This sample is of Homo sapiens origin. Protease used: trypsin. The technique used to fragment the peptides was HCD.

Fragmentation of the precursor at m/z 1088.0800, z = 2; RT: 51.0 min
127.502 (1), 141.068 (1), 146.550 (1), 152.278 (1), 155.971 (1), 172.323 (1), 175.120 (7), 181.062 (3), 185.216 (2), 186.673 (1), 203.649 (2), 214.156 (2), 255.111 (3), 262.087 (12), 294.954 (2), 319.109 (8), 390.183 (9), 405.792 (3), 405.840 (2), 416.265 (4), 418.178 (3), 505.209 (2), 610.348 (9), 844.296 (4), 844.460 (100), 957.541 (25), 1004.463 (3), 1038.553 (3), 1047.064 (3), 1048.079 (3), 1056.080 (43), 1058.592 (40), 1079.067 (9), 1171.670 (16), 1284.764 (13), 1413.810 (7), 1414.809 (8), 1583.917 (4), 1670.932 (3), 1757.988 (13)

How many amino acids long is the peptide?
20 amino acid residues.

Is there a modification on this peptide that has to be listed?
Yes, the peptide carries oxidation on M2.

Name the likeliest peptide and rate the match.
NM(ox)GVSSGLELITLPHGHQLR
Reliability: very strong, 99%

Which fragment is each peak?
y1+ = 175.120, y3+ = 416.265, y5+ = 610.348, y7+ = 844.460, y8+ = 957.541, y9+ = 1058.592, y10+ = 1171.670, y11+ = 1284.764, y12+ = 1413.810, y14+ = 1583.917, y15+ = 1670.932, y16+ = 1757.988, b2+ = 262.087, b3+ = 319.109, b4+ = 418.178, b5+ = 505.209, b10+ = 1004.463, b3-CH4SO+ = 255.111, a4+ = 390.183, parent-CH4SO++ = 1056.080, parent-H2O++ = 1079.067, y12+ iso1 = 1414.809

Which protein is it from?
Breast cancer anti-estrogen resistance protein 3 (BCAR3, O75815), residues 576 to 595.

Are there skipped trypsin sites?
No, none.

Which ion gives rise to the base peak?
Peak at m/z 844.460, assigned y7+: the last 7 residues (PHGHQLR), charge 1+.